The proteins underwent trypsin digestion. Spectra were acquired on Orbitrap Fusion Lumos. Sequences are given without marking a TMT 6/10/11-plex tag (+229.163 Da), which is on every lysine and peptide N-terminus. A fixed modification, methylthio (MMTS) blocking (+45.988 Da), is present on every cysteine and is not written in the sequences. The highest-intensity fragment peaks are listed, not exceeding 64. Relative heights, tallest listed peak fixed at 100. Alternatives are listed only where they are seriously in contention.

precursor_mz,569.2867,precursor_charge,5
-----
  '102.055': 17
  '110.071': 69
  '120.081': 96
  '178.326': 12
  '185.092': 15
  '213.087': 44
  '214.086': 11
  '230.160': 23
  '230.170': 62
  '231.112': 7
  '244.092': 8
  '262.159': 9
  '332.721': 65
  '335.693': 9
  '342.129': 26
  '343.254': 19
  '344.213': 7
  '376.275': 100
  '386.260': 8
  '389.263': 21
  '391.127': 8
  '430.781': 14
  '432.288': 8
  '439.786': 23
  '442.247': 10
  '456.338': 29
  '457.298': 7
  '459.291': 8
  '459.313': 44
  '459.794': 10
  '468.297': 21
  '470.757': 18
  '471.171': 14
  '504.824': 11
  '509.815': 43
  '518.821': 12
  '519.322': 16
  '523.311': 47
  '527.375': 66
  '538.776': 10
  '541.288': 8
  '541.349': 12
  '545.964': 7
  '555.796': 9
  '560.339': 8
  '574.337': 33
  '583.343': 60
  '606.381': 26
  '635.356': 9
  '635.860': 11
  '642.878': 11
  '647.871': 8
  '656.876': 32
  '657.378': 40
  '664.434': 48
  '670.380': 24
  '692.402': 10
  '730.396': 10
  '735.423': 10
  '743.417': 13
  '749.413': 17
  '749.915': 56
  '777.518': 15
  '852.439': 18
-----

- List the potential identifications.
  ILAHLTGTEFM[Oxidation]QDPDEEFM[Oxidation]K 99%

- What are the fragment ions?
  376.275 y1
120.081 imm. F
110.071 imm. H
527.375 b3
332.721 b4++
230.170 tag ion
583.343 b9++
664.434 b4
523.311 y2
213.087 int. DP
459.313 y2-CH4SO
509.815 b8-H2O++
657.378 b10++ iso1
574.337 b9-H2O++
656.876 b10++
456.338 b2
342.129 int. PDE
606.381 y3-CH4SO
670.380 y3
439.786 b6++
230.160 y2-CH4SO++
389.263 b5++
468.297 b7++
343.254 b1
102.055 imm. E
777.518 b5
185.092 int. DP-CO
430.781 b6-H2O++
471.171 int. PDEE
518.821 b8++
735.423 y4-CH4SO
730.396 b11++
262.159 y2++
335.693 y3++
391.127 int. M[Oxidation]QD
459.291 b7-H2O++
244.092 int. QD
647.871 b10-H2O++

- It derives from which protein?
  PDZ and LIM domain protein 7 (Pdlim7, Q3TJD7), residues 169 to 188.

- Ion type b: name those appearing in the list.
  b1, b2, b3, b4, b5, b6, b7, b8, b9, b10 and b11.

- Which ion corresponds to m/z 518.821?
  The signal at m/z 518.821 is annotated b8++: the first 8 residues (ILAHLTGT), charge 2+.